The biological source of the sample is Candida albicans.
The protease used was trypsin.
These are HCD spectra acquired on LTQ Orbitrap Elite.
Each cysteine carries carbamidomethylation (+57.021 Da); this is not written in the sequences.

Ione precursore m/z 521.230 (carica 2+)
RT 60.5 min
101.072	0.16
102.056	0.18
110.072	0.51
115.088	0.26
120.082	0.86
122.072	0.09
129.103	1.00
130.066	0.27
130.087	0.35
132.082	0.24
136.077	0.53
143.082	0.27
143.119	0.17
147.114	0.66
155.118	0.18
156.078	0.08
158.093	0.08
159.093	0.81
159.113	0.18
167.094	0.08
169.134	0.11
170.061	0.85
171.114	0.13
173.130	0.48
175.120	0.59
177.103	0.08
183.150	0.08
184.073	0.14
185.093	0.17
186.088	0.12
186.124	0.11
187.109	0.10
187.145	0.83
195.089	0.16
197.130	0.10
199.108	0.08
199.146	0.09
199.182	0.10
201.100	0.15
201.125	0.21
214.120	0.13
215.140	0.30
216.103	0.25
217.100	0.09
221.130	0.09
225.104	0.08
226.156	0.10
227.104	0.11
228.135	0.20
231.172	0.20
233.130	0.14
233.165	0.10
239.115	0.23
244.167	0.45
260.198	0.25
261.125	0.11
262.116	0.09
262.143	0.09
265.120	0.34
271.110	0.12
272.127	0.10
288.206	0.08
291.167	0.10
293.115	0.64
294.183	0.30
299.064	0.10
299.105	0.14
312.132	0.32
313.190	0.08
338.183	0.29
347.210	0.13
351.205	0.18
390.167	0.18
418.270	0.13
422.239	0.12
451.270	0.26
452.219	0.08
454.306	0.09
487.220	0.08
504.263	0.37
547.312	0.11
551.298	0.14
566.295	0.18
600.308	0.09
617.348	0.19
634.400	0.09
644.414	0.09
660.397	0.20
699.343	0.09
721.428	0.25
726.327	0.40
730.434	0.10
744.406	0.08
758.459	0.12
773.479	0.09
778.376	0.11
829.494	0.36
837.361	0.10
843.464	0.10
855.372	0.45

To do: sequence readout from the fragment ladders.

Neutral mass 1040.445 Da (precursor m/z 521.230, 2+).

Series: y; read from: C-terminus; start: water plus a proton (19.018):
y1 175.120: +156.102 = R
y2 288.206: +113.086 = L/I
y3 451.270: +163.064 = Y
y4 566.295: +115.025 = D
y5 726.327: +160.032 = C(+57.02)
y6 855.372: +129.045 = E
Last y ion to MH+: 186.08 = W

The peptide matched here is WECDYIR; its mass is calculated as 1040.439 Da. The mass differences alone cannot distinguish L from I.

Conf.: 0.99
Peak labels:
| m/z | ion |
|---|---|
| 175.120 | y1 |
| 288.206 | y2 |
| 451.270 | y3 |
| 566.295 | y4 |
| 726.327 | y5 |
| 855.372 | y6 |
| 158.093 | y1-NH3 |
| 837.361 | y6-H2O |
| 102.056 | imm E |
| 136.077 | imm Y |
| 159.093 | imm W |